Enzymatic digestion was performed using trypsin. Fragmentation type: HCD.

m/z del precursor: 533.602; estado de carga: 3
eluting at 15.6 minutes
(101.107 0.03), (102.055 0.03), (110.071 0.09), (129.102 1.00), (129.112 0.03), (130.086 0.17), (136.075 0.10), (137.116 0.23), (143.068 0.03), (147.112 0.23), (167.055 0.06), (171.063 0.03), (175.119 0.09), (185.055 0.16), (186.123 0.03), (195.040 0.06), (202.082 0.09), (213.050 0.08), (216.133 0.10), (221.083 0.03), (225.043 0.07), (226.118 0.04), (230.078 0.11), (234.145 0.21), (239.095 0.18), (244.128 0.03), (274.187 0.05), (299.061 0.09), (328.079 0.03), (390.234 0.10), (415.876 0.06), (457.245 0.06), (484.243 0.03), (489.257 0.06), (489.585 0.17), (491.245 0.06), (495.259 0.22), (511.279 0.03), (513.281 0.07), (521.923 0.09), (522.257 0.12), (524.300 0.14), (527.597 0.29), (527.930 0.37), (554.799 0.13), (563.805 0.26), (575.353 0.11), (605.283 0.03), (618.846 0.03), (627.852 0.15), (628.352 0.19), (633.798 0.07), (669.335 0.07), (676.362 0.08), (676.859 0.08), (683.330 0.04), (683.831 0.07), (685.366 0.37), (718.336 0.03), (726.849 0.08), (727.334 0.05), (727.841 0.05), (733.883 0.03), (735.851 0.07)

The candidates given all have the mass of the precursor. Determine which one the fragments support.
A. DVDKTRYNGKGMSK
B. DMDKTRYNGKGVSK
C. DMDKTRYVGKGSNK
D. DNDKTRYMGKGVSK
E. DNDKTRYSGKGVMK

DNDKTRYMGKGVSK (D).

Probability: 0.99
Annotation: immonium K (101.107) | y1-H2O+ (129.102) | immonium R (129.112) | y1-NH3+ (130.086) | immonium Y (136.075) | y1+ (147.112) | internal GK (186.123) | a2+ (202.082) | b2-NH3+ (213.050) | y2-H2O+ (216.133) | b2+ (230.078) | y2+ (234.145) | internal DK (244.128) | b3-NH3+ (328.079) | y4+ (390.234) | y12+++ (457.245) | y13+++ (495.259) | y9++ (513.281) | prec-H2O+++ (527.597) | prec-NH3+++ (527.930) | y10-H2O++ (554.799) | y10++ (563.805) | y6+ (575.353) | b10++ (605.283) | y11-H2O++ (618.846) | y11++ (627.852) | y11++ 13C (628.352) | b11++ (633.798) | y12-H2O++ (676.362) | y12-NH3++ (676.859) | b12++ (683.330) | y12++ (685.366) | b13-NH3++ (718.336) | b13++ (726.849)